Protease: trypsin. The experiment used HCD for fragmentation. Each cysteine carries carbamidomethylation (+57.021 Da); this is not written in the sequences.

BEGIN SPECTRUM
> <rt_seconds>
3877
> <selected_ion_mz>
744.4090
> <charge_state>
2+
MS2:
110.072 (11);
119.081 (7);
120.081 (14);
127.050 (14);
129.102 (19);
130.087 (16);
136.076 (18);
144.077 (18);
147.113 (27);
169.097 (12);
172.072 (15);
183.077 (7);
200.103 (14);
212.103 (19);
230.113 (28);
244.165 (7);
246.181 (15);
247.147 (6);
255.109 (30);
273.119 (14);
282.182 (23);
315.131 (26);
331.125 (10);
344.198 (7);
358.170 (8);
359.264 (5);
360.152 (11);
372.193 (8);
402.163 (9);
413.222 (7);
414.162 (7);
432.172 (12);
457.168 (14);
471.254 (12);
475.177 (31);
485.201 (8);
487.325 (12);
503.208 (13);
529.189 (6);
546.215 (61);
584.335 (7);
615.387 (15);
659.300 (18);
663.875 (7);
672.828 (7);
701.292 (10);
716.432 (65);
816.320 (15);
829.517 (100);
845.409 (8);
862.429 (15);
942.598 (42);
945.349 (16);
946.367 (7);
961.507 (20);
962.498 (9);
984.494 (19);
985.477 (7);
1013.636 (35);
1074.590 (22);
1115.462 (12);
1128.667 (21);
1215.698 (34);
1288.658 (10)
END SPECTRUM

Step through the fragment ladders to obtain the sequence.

The precursor at m/z 744.4090 with charge 2+ has a neutral mass of 1486.803 Da.

Reading from the C-terminal end, the y series starts at water plus a proton (19.018):
y1 147.113: +128.095 = K
y2 246.181: +99.068 = V
y3 359.264: +113.083 = L/I
y4 487.325: +128.061 = Q
y5 615.387: +128.062 = Q
y6 716.432: +101.045 = T
y7 829.517: +113.085 = L/I
y8 942.598: +113.081 = L/I
y9 1013.636: +71.038 = A
y10 1128.667: +115.031 = D
y11 1215.698: +87.031 = S
MH+ exceeds the last y ion by 272.11, corresponding to residues not identified by this step

b ladder, starting at 1.007 for a proton, read from the N-terminus:
b? 273.119: +272.112 = residues not identified by this step
b? 360.152: +87.033 = S
b? 475.177: +115.025 = D
b? 546.215: +71.038 = A
b? 659.300: +113.085 = L/I

What the steps support is [272.112]SDALLTQQLVK; they leave the rest open. Leu and Ile weigh the same, so both are written L.

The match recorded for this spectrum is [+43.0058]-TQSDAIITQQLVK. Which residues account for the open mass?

- [+43.0058]-TQ: calculated 272.112, observed 272.112
Whole peptide: calculated 1486.799 Da, measured 1486.803.

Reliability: 0.99
Marked peaks:
m/z 129.102: y1-H2O
m/z 130.087: y1-NH3
m/z 147.113: y1
m/z 212.103: int(TQ-H2O)
m/z 230.113: int(TQ)
m/z 246.181: y2
m/z 255.109: b2-H2O
m/z 273.119: b2
m/z 331.125: int(QSD)
m/z 358.170: int(TQQ)
m/z 359.264: y3
m/z 360.152: b3
m/z 402.163: int(QSDA)
m/z 457.168: b4-H2O
m/z 471.254: int(ITQQ)
m/z 475.177: b4
m/z 487.325: y4
m/z 529.189: b5-NH3
m/z 546.215: b5
m/z 615.387: y5
m/z 659.300: b6
m/z 716.432: y6
m/z 829.517: y7
m/z 942.598: y8
m/z 1013.636: y9
m/z 1128.667: y10
m/z 1215.698: y11